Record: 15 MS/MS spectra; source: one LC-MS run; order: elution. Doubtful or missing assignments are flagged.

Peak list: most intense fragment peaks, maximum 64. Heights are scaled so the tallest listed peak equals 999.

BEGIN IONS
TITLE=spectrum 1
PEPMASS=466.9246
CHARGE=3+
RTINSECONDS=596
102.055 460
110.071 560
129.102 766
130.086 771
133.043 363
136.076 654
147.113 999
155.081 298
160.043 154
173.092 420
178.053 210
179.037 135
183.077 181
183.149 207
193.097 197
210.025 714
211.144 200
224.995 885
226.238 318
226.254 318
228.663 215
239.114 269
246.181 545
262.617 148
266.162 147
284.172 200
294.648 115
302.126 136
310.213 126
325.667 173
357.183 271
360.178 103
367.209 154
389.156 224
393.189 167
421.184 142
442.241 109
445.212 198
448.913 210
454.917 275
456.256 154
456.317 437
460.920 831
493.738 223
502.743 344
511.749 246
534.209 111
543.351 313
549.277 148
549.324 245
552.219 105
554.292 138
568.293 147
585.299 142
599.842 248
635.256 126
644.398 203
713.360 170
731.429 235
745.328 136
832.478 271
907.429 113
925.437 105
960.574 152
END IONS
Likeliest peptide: EATHKTSTSPIVK
ID confidence: very high
Mass error: +0.4 ppm; Intensity explained: 55%; Cleavages seen: 10 of 12; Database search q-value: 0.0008; Specificity: one end was not made by the enzyme; Stretches of unproven order: E1-A2, P10-I11
Peaks accounted for:
102.055  a1
110.071  immonium H
129.102  y1-H2O
130.086  y1-NH3
147.113  y1
173.092  a2
183.077  b2-H2O
183.149  int. PI-CO
211.144  int. PI
228.663  y4^2
239.114  int. TH
246.181  y2
266.162  int. HK
310.213  int. PIV
325.667  b6-H2O^2
367.209  int. THK
421.184  b4-H2O
456.317  y4
460.920  precursor-H2O^3
511.749  b10-H2O^2
543.351  y5
549.277  b5-H2O
549.324  y10^2
568.293  b11-H2O^2
599.842  y11^2
644.398  y6
731.429  y7
832.478  y8
925.437  b9-H2O
960.574  y9

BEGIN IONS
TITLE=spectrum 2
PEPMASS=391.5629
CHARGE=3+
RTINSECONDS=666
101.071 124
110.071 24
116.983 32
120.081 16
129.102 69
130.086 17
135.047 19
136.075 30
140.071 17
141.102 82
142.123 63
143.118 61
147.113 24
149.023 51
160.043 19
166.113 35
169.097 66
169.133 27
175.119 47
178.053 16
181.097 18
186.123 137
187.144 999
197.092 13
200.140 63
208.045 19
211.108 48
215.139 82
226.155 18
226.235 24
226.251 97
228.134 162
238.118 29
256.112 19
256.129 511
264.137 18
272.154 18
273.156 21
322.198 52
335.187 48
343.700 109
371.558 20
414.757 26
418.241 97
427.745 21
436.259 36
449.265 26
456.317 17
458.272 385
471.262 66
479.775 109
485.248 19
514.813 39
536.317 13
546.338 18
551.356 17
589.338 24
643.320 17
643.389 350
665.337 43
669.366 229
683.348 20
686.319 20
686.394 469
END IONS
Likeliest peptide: TISK(cam)TKGQPR
ID confidence: high
Mass error: -0.4 ppm; Intensity explained: 46%; Cleavages seen: 5 of 9; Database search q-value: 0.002; Stretches of unproven order: T5-P9
Peaks accounted for:
101.071  immonium Q
175.119  y1
186.123  int. KG
187.144  a2
215.139  b2
273.156  int. SK(cam)
335.187  y6-NH3^2
343.700  y6^2
427.745  y7-NH3^2
436.259  y7^2
471.262  y8-NH3^2
479.775  y8^2
536.317  y9^2
669.366  y6-NH3
686.394  y6

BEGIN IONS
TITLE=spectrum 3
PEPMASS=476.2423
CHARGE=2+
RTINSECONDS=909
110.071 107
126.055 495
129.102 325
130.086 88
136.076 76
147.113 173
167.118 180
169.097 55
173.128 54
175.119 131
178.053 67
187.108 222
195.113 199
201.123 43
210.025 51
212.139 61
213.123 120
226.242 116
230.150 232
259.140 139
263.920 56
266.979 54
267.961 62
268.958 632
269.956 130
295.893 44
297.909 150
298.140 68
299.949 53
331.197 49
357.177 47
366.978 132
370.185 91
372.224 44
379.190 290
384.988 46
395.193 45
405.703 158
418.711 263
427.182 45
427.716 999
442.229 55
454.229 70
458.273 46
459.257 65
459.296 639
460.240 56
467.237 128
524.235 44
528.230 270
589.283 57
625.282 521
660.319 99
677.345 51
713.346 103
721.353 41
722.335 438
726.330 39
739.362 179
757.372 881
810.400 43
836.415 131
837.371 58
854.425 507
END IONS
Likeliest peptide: APPPEEPSK
ID confidence: high
Mass error: -0.9 ppm; Intensity explained: 9%; Cleavages seen: 5 of 8; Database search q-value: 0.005; Protein's organism: Homo sapiens; Specificity: one end was not made by the enzyme; Stretches of unproven order: A1-P2, P7-S8
Peaks accounted for:
129.102  y1-H2O
130.086  y1-NH3
147.113  y1
169.097  b2
331.197  y3
442.229  y4-H2O
460.240  y4
467.237  precursor-H2O^2
589.283  y5

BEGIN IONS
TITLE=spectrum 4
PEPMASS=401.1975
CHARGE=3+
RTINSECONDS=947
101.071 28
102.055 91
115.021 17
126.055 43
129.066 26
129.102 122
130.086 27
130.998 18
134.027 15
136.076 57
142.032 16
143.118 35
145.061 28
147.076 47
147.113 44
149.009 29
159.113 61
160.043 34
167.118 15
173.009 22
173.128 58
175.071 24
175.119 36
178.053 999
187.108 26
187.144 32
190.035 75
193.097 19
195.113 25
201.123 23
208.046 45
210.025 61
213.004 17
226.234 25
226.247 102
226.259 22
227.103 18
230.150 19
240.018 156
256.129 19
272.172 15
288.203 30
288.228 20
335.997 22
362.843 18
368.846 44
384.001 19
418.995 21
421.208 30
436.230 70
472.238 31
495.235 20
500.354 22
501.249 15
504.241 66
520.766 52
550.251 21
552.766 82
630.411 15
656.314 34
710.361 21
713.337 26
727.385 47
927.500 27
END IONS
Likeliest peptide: PPPEEEM(ox)TKK
ID confidence: moderate
Peaks accounted for:
102.055  immonium E
129.102  y1-H2O
130.086  y1-NH3
147.113  y1
167.118  a2
195.113  b2
368.846  y9^3
421.208  b4
472.238  y8-CH4SO^2
495.235  y8-H2O^2
504.241  y8^2
520.766  y9-CH4SO^2
550.251  b5
552.766  y9^2

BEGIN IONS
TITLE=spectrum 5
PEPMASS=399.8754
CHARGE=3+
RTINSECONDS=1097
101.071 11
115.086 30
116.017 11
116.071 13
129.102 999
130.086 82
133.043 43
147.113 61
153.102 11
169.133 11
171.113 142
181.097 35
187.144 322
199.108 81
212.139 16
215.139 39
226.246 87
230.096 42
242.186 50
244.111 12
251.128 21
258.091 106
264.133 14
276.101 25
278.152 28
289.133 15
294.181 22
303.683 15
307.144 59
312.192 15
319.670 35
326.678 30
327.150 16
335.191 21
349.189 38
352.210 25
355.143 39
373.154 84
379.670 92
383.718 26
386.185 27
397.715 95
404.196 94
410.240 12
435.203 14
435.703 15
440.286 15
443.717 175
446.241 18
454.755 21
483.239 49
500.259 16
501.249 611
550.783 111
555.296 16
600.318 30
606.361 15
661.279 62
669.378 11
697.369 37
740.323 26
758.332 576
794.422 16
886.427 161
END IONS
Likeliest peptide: PTIKPC(cam)PPC(cam)K
ID confidence: very high
Mass error: -0.2 ppm; Intensity explained: 87%; Cleavages seen: 9 of 9; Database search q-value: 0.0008; Specificity: one end was not made by the enzyme; Stretches of unproven order: none
Peaks accounted for:
129.102  y1-H2O
130.086  y1-NH3
133.043  immonium C(cam)
147.113  y1
171.113  a2
181.097  b2-H2O
187.144  int. TI-CO
199.108  b2
215.139  int. TI
230.096  int. PC(cam)-CO
242.186  int. IK
251.128  y4^2
258.091  int. PC(cam)
289.133  y2-H2O
294.181  b3-H2O
307.144  y2
312.192  b3
349.189  b6^2
355.143  int. PC(cam)P
379.670  y6^2
386.185  y3-H2O
397.715  b7^2
404.196  y3
435.203  y7-NH3^2
435.703  y7-NH3^2+i
440.286  b4
443.717  y7^2
446.241  b8^2
483.239  y4-H2O
500.259  y8^2
501.249  y4
550.783  y9^2
661.279  y5
669.378  a6
697.369  b6
758.332  y6
794.422  b7
886.427  y7

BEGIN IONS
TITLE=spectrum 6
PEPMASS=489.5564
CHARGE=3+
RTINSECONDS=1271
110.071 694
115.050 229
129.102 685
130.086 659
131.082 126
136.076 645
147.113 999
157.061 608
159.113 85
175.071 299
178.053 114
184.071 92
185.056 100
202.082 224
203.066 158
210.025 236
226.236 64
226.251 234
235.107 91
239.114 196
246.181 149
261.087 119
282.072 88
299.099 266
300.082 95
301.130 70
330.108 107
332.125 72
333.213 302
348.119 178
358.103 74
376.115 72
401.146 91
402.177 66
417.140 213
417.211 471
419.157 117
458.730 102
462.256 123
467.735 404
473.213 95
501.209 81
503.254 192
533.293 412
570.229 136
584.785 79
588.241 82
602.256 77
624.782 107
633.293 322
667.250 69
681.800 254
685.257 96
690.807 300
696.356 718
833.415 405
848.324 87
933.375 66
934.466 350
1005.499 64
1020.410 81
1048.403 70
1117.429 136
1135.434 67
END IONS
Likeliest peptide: SNN(-nh3)YATHYAESVK
ID confidence: high
Mass error: -0.0 ppm; Intensity explained: 70%; Cleavages seen: 11 of 12; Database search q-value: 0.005; Stretches of unproven order: S1-N2
Peaks accounted for:
110.071  immonium H
129.102  y1-H2O
130.086  y1-NH3
136.076  immonium Y
147.113  y1
184.071  b2-H2O
185.056  b2-NH3
202.082  b2
235.107  int. YA
239.114  int. TH
246.181  y2
261.087  int. N(-nh3)Y
282.072  b3-NH3
299.099  b3
301.130  int. HY
332.125  int. N(-nh3)YA
333.213  y3
402.177  int. THY
417.211  y7^2
458.730  y8-H2O^2
462.256  y4
467.735  y8^2
473.213  int. YATH
501.209  int. HYAE
503.254  y9^2
533.293  y5
584.785  y10^2
624.782  y11-NH3^2
633.293  y11^2
681.800  y12-NH3^2
696.356  y6
833.415  y7
934.466  y8
1005.499  y9
1117.429  b10-NH3

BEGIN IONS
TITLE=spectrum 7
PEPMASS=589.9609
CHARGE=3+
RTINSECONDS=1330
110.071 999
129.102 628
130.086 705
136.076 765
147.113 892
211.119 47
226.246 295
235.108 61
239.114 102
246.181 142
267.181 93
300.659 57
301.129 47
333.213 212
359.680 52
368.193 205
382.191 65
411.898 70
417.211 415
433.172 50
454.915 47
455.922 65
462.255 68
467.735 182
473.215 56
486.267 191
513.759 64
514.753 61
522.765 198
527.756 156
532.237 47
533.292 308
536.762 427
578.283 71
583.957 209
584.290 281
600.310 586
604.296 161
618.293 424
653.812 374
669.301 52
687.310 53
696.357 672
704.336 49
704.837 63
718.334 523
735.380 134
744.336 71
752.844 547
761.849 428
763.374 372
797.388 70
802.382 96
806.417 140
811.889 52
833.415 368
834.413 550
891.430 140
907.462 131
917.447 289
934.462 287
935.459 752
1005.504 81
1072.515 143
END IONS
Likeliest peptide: (carb)-LKSNNYATHYAESVK
ID confidence: high
Mass error: +1.2 ppm; Intensity explained: 88%; Cleavages seen: 11 of 14; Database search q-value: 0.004; Stretches of unproven order: L1-N4
Peaks accounted for:
110.071  immonium H
129.102  a1
130.086  y1-NH3
136.076  immonium Y
147.113  y1
211.119  int. TH-CO
235.108  int. YA
239.114  int. TH
246.181  y2
267.181  b2-H2O
300.659  b5^2
301.129  int. HY
333.213  y3
382.191  b6^2
417.211  y7^2
462.255  y4
467.735  y8^2
473.215  int. YATH
486.267  b4
527.756  b9-H2O^2
533.292  y5
536.762  b9^2
583.957  precursor-H2O^3
584.290  precursor-NH3^3
600.310  b5
618.293  b10^2
653.812  b11^2
696.357  y6
718.334  b12^2
735.380  a6
752.844  b13-H2O^2
761.849  b13^2
763.374  b6
797.388  y14-H2O^2
802.382  b14-H2O^2
806.417  a7
833.415  y7
834.413  b7
907.462  a8
917.447  b8-H2O
934.462  y8
935.459  b8
1005.504  y9
1072.515  b9

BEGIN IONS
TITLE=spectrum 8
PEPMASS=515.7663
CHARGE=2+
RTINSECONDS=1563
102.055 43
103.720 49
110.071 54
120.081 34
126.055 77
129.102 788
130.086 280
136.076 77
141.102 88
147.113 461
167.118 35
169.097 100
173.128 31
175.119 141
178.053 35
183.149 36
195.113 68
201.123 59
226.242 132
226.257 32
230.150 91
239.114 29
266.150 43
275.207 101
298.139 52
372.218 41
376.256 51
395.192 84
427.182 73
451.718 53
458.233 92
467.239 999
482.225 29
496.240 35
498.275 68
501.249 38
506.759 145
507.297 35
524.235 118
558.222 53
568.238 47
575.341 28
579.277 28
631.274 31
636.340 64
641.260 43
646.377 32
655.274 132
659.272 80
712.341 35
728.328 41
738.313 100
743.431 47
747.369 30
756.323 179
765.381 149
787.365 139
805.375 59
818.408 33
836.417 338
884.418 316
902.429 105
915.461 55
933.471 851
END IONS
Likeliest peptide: PPAEEMTKK
ID confidence: very high
Mass error: +1.5 ppm; Intensity explained: 79%; Cleavages seen: 8 of 8; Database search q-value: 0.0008; Specificity: one end was not made by the enzyme; Stretches of unproven order: none
Peaks accounted for:
102.055  immonium E
129.102  y1-H2O
130.086  y1-NH3
141.102  int. PA-CO
147.113  y1
167.118  a2
169.097  int. PA
195.113  b2
230.150  int. TK
266.150  b3
275.207  y2
298.139  int. PAE
376.256  y3
395.192  b4
427.182  int. PAEE
458.233  y8-H2O^2
467.239  y8^2
496.240  a5
506.759  precursor-H2O^2
507.297  y4
524.235  b5
558.222  int. PAEEM
636.340  y5
655.274  b6
659.272  int. PAEEMT
728.328  a7
738.313  b7-H2O
747.369  y6-H2O
756.323  b7
765.381  y6
818.408  y7-H2O
836.417  y7
884.418  b8
915.461  y8-H2O
933.471  y8

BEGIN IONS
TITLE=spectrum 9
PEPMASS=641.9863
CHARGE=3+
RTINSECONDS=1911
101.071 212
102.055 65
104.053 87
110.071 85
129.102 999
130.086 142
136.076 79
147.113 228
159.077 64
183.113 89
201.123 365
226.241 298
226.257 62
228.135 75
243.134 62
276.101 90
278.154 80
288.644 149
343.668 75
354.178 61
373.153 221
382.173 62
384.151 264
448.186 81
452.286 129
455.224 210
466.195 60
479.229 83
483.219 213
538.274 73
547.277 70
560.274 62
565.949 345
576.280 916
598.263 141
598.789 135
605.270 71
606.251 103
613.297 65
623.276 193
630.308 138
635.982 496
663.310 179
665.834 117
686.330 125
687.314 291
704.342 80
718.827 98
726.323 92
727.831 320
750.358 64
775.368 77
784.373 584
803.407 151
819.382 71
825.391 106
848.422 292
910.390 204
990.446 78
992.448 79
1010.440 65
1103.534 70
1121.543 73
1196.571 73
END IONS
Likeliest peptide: EVKLEESGGGLVQPGGSMK + a sodium ion in place of a proton (+21.982 Da) (site open)
ID confidence: high
Peaks accounted for:
101.071  immonium Q
102.055  a1
104.053  immonium M
129.102  y1-H2O
130.086  y1-NH3
147.113  y1
201.123  a2
228.135  int. VQ
243.134  int. LE
276.101  int. GSM
278.154  y2
288.644  y6^2
343.668  y7-H2O^2
452.286  b4-H2O
479.229  y5
565.949  y17^3
576.280  y6
635.982  precursor-H2O^3
663.310  y14^2
665.834  b13-H2O^2
686.330  y7-H2O
687.314  y7-NH3
704.342  y7
718.827  y15-H2O^2
727.831  y15^2
750.358  b6
775.368  y16-H2O^2
784.373  y16^2
803.407  y8
819.382  b7-H2O
848.422  y17^2
990.446  b10-H2O
1103.534  b11-H2O
1121.543  b11

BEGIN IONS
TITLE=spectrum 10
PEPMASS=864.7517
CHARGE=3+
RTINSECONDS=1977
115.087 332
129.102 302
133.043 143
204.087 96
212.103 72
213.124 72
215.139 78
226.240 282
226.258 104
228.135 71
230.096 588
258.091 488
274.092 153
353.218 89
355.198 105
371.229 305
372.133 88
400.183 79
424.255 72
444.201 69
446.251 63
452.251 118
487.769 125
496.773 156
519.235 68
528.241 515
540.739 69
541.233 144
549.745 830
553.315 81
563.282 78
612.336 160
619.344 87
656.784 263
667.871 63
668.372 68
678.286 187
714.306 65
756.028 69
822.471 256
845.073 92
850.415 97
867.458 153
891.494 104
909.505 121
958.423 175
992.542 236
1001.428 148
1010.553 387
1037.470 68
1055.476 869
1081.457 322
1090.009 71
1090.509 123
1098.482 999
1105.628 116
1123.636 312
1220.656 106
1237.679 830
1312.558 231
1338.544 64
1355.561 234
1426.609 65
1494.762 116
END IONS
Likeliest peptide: KLEPSGPISTINPC(cam)PPC(cam)K(carb)EC(cam)HK
ID confidence: high
Mass error: +1.5 ppm; Intensity explained: 67%; Cleavages seen: 12 of 21; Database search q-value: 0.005; Stretches of unproven order: K1-E3, P4-G6, P16-E19, C20-K22
Peaks accounted for:
129.102  y1-H2O
133.043  immonium C(cam)
212.103  int. NP
215.139  int. TI
228.135  int. IN
230.096  int. PC(cam)-CO
258.091  int. PC(cam)
353.218  b3-H2O
355.198  b7^2
371.229  b3
372.133  int. NPC(cam)
444.201  y3
446.251  b9-H2O^2
452.251  int. PSGPI
496.773  b10-H2O^2
540.739  y8-H2O^2
541.233  y8-NH3^2
549.745  y8^2
553.315  b11-H2O^2
612.336  b6
619.344  b12^2
667.871  b13^2
668.372  b13^2+i
678.286  y10^2
822.471  b8
891.494  b9-H2O
909.505  b9
992.542  b10-H2O
1001.428  y7
1010.553  b10
1081.457  y8-NH3
1098.482  y8
1105.628  b11-H2O
1123.636  b11
1220.656  b12-NH3
1237.679  b12
1338.544  y10-NH3
1355.561  y10
1494.762  b14

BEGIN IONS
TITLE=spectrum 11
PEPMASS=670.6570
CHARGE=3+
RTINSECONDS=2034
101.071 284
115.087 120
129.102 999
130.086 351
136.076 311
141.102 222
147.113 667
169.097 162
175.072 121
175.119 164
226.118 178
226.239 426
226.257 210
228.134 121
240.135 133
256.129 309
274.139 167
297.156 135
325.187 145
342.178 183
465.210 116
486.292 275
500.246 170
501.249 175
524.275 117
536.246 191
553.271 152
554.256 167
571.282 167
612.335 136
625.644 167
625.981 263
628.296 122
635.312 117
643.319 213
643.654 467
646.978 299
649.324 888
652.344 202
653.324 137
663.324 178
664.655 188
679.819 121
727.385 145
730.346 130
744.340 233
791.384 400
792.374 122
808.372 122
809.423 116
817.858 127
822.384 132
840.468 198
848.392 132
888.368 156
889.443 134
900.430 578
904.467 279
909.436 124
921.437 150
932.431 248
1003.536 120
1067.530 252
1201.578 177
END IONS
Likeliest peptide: not identified

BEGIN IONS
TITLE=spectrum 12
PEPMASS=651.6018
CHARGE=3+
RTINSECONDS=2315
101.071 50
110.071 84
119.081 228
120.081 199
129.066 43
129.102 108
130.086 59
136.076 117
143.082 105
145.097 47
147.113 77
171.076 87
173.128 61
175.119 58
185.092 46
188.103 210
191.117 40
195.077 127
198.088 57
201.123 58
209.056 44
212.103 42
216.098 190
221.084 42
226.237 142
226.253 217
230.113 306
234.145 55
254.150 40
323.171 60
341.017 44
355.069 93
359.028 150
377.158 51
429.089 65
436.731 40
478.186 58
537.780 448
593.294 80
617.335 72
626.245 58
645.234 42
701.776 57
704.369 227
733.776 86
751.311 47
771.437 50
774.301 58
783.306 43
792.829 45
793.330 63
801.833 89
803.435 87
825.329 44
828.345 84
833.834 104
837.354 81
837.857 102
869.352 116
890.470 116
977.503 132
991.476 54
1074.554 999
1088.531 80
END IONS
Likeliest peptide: NTATVLDSDGSYFM(ox)YSK with a calcium ion in place of two protons (+37.947 Da); the site is not settled
ID confidence: low
Peaks accounted for:
120.081  immonium F
129.102  y1-H2O
130.086  y1-NH3
136.076  immonium Y
147.113  y1
188.103  a2
198.088  b2-H2O
216.098  b2
234.145  y2
701.776  y12-CH4SO^2
733.776  y12^2
751.311  y13-CH4SO^2
774.301  y13-H2O^2
783.306  y13^2
801.833  y14-CH4SO^2
833.834  y14^2
837.354  y6-NH3
869.352  y15^2

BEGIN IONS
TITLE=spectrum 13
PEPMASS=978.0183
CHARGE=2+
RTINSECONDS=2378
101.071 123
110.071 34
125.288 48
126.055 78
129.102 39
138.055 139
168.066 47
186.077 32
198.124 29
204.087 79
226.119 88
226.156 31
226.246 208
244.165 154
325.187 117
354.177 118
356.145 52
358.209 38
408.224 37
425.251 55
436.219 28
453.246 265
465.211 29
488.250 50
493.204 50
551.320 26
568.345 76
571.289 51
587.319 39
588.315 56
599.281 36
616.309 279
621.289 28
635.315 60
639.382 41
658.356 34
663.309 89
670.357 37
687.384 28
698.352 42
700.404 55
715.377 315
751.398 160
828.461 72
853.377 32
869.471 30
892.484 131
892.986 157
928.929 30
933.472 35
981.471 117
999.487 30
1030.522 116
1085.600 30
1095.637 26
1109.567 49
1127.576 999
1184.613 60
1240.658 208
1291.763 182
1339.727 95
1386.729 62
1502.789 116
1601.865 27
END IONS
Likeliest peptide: (cam)-APQVYVLPPPAEEMTKK
ID confidence: low
Peaks accounted for:
101.071  a1
129.102  y1-H2O
198.124  a2
226.119  b2
325.187  int. PQV
354.177  b3
425.251  a4
436.219  b4-NH3
453.246  b4
488.250  int. PQVY
587.319  int. PQVYV
588.315  a5
599.281  b5-NH3
616.309  b5
621.289  int. PPPAEE
687.384  a6
698.352  b6-NH3
700.404  int. PQVYVL
715.377  b6
828.461  b7
933.472  y8
1030.522  y9
1109.567  y10-H2O
1127.576  y10
1240.658  y11
1339.727  y12
1502.789  y13
1601.865  y14

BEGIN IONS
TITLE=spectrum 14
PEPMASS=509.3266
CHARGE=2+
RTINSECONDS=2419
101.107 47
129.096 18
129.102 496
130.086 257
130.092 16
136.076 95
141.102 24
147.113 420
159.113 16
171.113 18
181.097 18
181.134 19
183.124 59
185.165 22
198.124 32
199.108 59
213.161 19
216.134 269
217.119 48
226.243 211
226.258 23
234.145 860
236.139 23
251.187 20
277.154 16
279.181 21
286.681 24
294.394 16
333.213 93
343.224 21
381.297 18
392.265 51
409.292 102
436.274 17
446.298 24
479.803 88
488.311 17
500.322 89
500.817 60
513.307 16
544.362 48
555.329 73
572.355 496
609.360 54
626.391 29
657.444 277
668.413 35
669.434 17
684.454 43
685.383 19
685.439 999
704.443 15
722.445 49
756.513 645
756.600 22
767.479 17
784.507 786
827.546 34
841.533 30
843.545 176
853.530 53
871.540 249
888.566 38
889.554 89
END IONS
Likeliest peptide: (+26)-LLRYLVSK
ID confidence: moderate
Peaks accounted for:
101.107  immonium K
129.102  y1-H2O
130.086  y1-NH3
136.076  immonium Y
147.113  y1
185.165  int. LV-CO
213.161  int. LV
216.134  y2-H2O
217.119  y2-NH3
234.145  y2
277.154  int. YL
286.681  b4^2
333.213  y3
343.224  b5^2
381.297  a3
392.265  b3-NH3
409.292  b3
436.274  b7^2
446.298  y4
500.322  precursor-H2O^2
500.817  precursor-NH3^2
544.362  a4
555.329  b4-NH3
572.355  b4
609.360  y5
657.444  a5
668.413  b5-NH3
685.439  b5
756.513  a6
767.479  b6-NH3
784.507  b6
843.545  a7
853.530  b7-H2O
871.540  b7

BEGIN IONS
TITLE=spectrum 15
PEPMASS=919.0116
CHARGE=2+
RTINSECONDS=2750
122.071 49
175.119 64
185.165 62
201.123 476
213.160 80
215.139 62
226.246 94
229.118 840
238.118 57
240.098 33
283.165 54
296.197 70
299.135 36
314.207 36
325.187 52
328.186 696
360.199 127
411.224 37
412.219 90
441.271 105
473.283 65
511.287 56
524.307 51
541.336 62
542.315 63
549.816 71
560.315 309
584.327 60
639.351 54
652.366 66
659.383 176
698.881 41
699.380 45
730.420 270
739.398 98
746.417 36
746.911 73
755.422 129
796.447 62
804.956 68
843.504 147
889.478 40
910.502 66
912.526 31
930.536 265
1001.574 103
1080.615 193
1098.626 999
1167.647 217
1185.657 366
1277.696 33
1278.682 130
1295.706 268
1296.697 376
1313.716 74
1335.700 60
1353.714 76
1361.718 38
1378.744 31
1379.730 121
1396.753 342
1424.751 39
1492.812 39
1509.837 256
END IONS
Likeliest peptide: DIVLTQS(-h2o)PASLAVSLGQR
ID confidence: moderate
Other candidates: DIVLT(-h2o)QSPASLAVSLGQR (very low)
Peaks accounted for, taking the likeliest candidate:
175.119  y1
185.165  int. IV-CO
201.123  a2
213.160  int. IV
215.139  int. LT
229.118  b2
238.118  int. S(-h2o)PA
296.197  int. VLT-H2O
299.135  int. TQS(-h2o)
314.207  int. VLT
328.186  b3
360.199  y3
412.219  int. LTQS(-h2o)
441.271  b4
473.283  y4
524.307  b5-H2O
542.315  b5
549.816  y11^2
560.315  y5
584.327  y12^2
639.351  y13-H2O^2
652.366  b6-H2O
659.383  y6
698.881  y14^2
699.380  y14^2+i
730.420  y7
739.398  b7
746.417  y15-H2O^2
746.911  y15-NH3^2
755.422  y15^2
796.447  y16-NH3^2
804.956  y16^2
843.504  y8
889.478  b9-H2O
910.502  precursor-NH3^2
912.526  y9-H2O
930.536  y9
1001.574  y10
1080.615  y11-H2O
1098.626  y11
1167.647  y12
1278.682  y13-NH3
1295.706  y13
1378.744  y14-H2O
1379.730  y14-NH3
1396.753  y14
1492.812  y15-NH3
1509.837  y15

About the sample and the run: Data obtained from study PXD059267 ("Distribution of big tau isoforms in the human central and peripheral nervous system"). Organism of origin: Homo sapiens. The study maps the distribution of big tau, a longer tau isoform containing exon 4a-long of MAPT, across human central and peripheral nervous tissues by mass spectrometry. These runs analyse tryptic digests of human spinal cord, sciatic nerve and brain tissue to confirm the big tau sequence. enzyme=trypsin. Setup: Orbitrap Exploris 480, HCD.